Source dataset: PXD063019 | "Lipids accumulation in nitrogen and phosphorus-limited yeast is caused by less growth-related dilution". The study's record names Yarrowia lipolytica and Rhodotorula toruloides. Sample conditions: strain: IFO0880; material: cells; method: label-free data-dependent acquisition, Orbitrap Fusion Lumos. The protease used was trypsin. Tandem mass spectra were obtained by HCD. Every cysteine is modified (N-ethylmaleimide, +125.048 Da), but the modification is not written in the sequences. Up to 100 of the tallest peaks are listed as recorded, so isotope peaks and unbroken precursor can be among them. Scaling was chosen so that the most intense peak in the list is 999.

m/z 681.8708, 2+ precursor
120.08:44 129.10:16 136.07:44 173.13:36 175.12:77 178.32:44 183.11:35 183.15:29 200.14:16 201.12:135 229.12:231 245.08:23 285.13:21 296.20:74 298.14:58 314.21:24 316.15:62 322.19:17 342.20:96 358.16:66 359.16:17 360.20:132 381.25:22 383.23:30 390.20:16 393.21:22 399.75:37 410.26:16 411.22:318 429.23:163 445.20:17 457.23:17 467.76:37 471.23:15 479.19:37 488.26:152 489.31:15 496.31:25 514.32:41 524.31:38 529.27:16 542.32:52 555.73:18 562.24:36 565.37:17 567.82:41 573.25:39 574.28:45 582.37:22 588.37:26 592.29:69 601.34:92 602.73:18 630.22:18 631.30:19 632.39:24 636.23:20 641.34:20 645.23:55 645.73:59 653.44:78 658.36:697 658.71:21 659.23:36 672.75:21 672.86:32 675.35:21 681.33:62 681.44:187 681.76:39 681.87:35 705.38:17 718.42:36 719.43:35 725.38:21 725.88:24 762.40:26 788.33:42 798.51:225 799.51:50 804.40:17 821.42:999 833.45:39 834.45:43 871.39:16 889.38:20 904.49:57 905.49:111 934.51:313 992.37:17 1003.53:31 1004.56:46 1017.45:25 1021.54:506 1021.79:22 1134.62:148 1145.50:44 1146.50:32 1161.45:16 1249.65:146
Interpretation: IDLSLYGIQGQR - 99%
Modified residues: none
Error: -2.4 ppm
Share of listed intensity explained: 61%
Bonds covered: 10 of 11
Protein: Proteophosphoglycan 5 (FGENESH: predicted gene_12.139, A0A0K3CMB9)
Organism: Rhodotorula toruloides
Precursor neutral mass: 1361.727 Da
Matched peaks: 136.07 (imm(Y)), 175.12 (y1), 201.12 (a2), 229.12 (b2), 298.14 (DLS-H2O internal), 314.21 (a3), 316.15 (DLS internal), 342.20 (b3), 360.20 (y3), 429.23 (b4), 467.76 (y8++), 471.23 (y4-NH3), 488.26 (y4), 514.32 (a5), 524.31 (b5-H2O), 542.32 (b5), 567.82 (y10++), 601.34 (y5), 641.34 (y6-NH3), 658.36 (y6), 672.86 (prec-H2O++), 681.87 (prec++), 705.38 (b6), 762.40 (b7), 804.40 (y7-NH3), 821.42 (y7), 934.51 (y8), 1003.53 (b9), 1021.54 (y9), 1134.62 (y10), 1249.65 (y11)
Further peaks fit a co-eluting peptide: LDEVADSPLVFR (2+, m/z 680.86): 322.19 (y2), 358.16 (b3), 457.23 (b4), 718.42 (y6), 833.45 (y7), 904.49 (y8)